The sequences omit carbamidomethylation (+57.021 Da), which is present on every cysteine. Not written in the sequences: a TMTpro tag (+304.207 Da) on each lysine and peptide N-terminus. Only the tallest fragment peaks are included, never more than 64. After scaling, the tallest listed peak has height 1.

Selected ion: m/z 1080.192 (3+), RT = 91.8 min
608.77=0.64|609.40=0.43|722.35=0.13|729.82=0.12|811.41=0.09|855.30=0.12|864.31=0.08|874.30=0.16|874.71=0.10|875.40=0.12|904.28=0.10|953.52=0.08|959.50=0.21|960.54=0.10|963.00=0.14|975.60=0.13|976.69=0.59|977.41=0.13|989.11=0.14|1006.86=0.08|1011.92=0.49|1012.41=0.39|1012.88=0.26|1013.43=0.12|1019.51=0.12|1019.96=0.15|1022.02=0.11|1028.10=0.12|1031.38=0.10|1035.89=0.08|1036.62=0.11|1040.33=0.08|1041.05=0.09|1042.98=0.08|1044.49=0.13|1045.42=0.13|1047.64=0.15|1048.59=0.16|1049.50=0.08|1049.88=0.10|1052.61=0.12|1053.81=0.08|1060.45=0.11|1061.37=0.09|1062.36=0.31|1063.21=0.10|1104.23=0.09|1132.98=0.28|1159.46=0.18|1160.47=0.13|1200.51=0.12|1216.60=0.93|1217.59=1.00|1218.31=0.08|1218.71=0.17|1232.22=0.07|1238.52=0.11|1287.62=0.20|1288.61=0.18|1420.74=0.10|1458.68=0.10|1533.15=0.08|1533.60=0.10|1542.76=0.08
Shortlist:
- FSDQYDVGLEYSGWAPPGSYDQVVVR (confidence 60%)
Neutral mass: 3237.554 Da
Peak annotations: y11 at 1216.60, y12 at 1287.62, y19++ at 1040.33, b7 at 1159.46, b10 at 1458.68, b14++ at 976.69, y11++ or b8++ at 608.77, b15++ or y18++ at 1011.92, b6 or b16++ at 1060.45, b7 M+1 at 1160.47, y12 M+1 at 1288.61

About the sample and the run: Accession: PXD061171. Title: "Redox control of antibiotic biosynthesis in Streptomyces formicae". The biological material was derived from Streptomyces formicae. Experimental condition: material: whole-cell biomass; medium: SFM agar; time: 5 days growth. Digestion enzyme: trypsin. Spectra were recorded on Orbitrap Eclipse using CID fragmentation. Fragment m/z values are accurate only to about 0.5.